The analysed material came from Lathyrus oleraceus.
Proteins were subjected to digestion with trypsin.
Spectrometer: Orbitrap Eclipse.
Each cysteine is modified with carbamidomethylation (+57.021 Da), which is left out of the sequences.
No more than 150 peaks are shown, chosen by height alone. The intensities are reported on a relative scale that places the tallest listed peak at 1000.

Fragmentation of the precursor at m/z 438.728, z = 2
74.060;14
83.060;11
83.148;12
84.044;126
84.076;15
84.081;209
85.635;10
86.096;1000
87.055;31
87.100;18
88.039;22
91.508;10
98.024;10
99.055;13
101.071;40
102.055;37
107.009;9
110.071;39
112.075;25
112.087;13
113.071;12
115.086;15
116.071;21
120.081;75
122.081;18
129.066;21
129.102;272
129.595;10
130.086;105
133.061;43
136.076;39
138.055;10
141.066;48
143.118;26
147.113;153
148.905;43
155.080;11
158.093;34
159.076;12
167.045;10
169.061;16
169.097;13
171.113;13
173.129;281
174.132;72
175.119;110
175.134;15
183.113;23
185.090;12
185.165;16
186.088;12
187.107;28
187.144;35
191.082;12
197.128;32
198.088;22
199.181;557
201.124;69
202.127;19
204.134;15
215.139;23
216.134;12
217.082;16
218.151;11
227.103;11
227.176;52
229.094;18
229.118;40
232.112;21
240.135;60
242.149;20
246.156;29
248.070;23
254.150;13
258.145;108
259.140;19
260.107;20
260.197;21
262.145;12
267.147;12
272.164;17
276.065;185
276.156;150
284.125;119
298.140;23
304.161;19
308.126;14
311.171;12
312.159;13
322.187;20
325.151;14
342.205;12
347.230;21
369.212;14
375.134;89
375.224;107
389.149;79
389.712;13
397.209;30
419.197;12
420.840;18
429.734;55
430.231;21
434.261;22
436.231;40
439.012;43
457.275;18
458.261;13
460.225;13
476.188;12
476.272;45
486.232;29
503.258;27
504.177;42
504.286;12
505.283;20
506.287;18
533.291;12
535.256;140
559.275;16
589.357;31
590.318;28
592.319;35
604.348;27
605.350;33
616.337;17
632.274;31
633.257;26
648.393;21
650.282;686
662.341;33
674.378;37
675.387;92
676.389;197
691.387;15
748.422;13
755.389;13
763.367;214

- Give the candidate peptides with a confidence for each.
  LIDCVEK
Confidence: 0.99
Lower-ranked matches: -

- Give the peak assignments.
  86.096 imm. L/I, 650.282 y5, 199.181 a2, 129.102 y1-H2O, 763.367 y6, 84.081 imm. K-NH3, 276.065 int(DC), 147.113 y1, 276.156 y2, 535.256 y4, 84.044 imm. E-H2O, 258.145 y2-H2O, 375.224 y3, 130.086 y1-NH3, 375.134 int(DCV), 389.149 int(IDC), 201.124 int(ID-CO), 227.176 b2, 504.177 int(DCVE), 229.118 int(ID), 102.055 imm. E, 632.274 y5-H2O, 633.257 y5-NH3, 248.070 int(DC-CO), 88.039 imm. D, 232.112 int(CV-CO), 260.107 int(CV), 202.127 int(ID-CO)+i, 87.100 imm. L/I+i, 342.205 b3

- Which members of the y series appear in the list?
  y1, y2, y3, y4, y5 and y6.

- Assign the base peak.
  The ion imm. L/I gives the peak at m/z 86.096; it corresponds to the immonium ion of leucine or isoleucine.

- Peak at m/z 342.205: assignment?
  m/z 342.205 is labelled b3, which refers to the first 3 residues (LID), charge 1+.

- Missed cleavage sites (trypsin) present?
  None.